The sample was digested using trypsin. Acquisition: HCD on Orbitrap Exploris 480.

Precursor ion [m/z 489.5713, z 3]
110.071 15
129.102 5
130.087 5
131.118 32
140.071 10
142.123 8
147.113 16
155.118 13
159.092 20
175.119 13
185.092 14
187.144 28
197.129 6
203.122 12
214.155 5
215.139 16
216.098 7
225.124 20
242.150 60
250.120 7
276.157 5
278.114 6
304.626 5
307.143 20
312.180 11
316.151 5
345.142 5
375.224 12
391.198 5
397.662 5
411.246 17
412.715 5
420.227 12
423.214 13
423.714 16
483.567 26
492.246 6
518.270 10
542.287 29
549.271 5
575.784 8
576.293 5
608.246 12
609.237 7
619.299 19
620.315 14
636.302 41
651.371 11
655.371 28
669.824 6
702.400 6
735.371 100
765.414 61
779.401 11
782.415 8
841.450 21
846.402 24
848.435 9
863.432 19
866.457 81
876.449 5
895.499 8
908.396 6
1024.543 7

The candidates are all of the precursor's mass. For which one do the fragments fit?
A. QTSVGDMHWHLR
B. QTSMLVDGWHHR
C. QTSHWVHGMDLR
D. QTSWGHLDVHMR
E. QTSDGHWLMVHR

E - QTSDGHWLMVHR. How many b and y ions match? 4 for A, 6 for B, 4 for C, 5 for D and 10 for E.

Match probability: 99%
Peak identities:
  175.119 y1
  312.180 y2
  411.246 y3
  542.287 y4
  655.371 y5
  841.450 y6
  518.270 y8(2+)
  575.784 y9(2+)
  619.299 y10(2+)
  669.824 y11(2+)
  412.715 y6-NH3(2+)
  608.246 b6-H2O
  304.626 b6-H2O(2+)
  397.662 b7-H2O(2+)
  908.396 b8-NH3
  483.567 precursor-H2O(3+)
  110.071 imm. H
  159.092 imm. W